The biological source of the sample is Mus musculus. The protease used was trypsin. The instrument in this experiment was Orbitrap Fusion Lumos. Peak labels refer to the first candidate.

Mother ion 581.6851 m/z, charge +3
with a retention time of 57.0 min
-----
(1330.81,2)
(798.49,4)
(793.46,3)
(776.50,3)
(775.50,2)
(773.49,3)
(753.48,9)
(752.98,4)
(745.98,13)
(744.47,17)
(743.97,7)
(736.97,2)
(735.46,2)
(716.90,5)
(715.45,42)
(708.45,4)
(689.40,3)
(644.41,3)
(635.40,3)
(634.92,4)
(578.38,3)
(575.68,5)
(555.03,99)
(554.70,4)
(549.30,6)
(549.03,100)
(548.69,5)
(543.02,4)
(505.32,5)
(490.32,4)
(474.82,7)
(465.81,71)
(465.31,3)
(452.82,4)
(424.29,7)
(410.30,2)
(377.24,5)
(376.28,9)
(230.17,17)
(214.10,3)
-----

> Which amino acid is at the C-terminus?
Lysine, symbol K.

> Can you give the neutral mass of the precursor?
Neutral mass: 1742.033 Da; formula: (m/z − 1.00728) × 3.

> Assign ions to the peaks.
{"y1": 376.28, "y2": 505.32, "y4": 715.45, "b1": 377.24, "b2": 490.32, "b3(2+)": 424.29, "y5-H3PO4": 798.49, "y6-H3PO4(2+)": 578.38, "y7-H3PO4(2+)": 634.92, "b4-H3PO4(2+)": 465.81, "b7-H3PO4(2+)": 635.40, "parent-H3PO4(3+)": 549.03, "parent-H2O(3+)": 575.68, "intact tag": 230.17}

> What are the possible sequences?
(+229.16)-FLK(+229.16)T(+79.97)IPEK(+229.16) - 98%